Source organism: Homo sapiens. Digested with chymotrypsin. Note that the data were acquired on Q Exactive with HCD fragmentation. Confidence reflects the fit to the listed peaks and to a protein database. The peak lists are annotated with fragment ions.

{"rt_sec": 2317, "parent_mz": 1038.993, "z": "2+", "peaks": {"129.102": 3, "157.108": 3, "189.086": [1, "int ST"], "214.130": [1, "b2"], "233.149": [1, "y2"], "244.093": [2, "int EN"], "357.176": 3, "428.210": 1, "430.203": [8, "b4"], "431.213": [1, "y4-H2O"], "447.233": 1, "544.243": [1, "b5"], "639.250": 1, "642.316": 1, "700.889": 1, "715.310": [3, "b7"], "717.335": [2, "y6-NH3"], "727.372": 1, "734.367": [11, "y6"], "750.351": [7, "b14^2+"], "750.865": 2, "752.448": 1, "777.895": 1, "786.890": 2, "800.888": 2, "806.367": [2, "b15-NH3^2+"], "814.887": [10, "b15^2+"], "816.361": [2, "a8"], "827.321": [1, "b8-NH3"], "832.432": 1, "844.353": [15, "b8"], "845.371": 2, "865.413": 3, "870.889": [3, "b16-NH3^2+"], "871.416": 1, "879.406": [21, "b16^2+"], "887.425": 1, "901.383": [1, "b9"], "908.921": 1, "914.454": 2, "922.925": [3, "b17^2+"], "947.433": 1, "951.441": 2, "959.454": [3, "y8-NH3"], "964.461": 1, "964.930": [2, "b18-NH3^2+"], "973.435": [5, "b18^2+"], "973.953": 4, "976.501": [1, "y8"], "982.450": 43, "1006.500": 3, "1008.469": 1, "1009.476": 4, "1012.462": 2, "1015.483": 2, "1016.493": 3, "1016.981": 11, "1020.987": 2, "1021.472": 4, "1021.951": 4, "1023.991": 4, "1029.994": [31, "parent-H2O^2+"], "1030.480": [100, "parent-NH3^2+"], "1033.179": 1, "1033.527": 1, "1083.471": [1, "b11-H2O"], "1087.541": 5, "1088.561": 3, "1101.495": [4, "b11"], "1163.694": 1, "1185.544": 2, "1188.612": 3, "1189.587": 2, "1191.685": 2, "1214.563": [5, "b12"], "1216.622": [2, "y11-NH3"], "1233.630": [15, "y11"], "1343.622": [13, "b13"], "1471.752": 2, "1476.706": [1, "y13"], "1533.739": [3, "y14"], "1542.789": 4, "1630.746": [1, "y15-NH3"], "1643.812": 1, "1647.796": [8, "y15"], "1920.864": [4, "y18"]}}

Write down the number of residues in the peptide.
19 residues long.

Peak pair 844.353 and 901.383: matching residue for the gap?
Gap: 57.030 | Match: glycine (G) | Residue mass: 57.021

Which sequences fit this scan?
RGSENGNEGSLLEREESTL, 99%

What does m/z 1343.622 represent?
Peak at m/z 1343.622, assigned b13: the first 13 residues (RGSENGNEGSLLE), charge 1+.

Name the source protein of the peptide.
Protein PRRC2B (PRRC2B, Q5JSZ5), residues 1151 to 1169.

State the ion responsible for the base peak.
The m/z 1030.480 peak is parent-NH3^2+, meaning the whole peptide after loss of ammonia.